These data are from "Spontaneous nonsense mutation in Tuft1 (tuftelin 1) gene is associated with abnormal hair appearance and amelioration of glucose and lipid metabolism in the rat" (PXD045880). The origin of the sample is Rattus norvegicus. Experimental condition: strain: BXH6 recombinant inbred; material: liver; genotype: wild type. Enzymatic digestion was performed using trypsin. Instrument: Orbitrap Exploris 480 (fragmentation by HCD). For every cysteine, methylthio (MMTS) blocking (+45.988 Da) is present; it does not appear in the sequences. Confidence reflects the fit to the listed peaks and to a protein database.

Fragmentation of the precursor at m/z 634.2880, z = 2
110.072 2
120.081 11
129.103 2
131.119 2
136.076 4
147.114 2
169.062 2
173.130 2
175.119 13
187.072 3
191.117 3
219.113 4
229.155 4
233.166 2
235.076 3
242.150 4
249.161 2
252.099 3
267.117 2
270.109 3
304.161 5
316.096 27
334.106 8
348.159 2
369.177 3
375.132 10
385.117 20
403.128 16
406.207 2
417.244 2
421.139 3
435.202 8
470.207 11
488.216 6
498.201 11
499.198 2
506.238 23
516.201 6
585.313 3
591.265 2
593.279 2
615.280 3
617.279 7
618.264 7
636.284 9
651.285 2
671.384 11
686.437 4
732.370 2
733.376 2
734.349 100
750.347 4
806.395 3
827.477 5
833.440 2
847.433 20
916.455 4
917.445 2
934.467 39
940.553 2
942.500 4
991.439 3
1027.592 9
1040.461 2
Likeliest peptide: EGM[+15.9949]SIVEAMER (99%)
Chemical formula: C50H86N14O20S2 | Calculated monoisotopic mass: 1266.5584 Da | Error: +2.4 ppm | Bond coverage: 8 of 10 | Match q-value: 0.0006 | Order taken from the database: E1-G2, V6-E7
Annotation:
y6: 734.349
y8: 934.467
b3-18: 316.096
y4: 506.238
y7: 847.433
b4-18: 403.128
y1: 175.119
y3: 435.202
b3: 334.106
y2: 304.161
y8-18: 916.455
b2: 187.072
b3-64: 270.109
internal M[+15.9949]S: 235.076
b4: 421.139
b6-18: 615.280
b2-18: 169.062
y8-17: 917.445
internal M[+15.9949]SI: 348.159
Probable co-eluting peptide: LQSLGVPVAAASR, charge 2, m/z 634.87; its peaks: b2 242.150, y7 671.384, y9 827.477, y10 940.553, y11 1027.592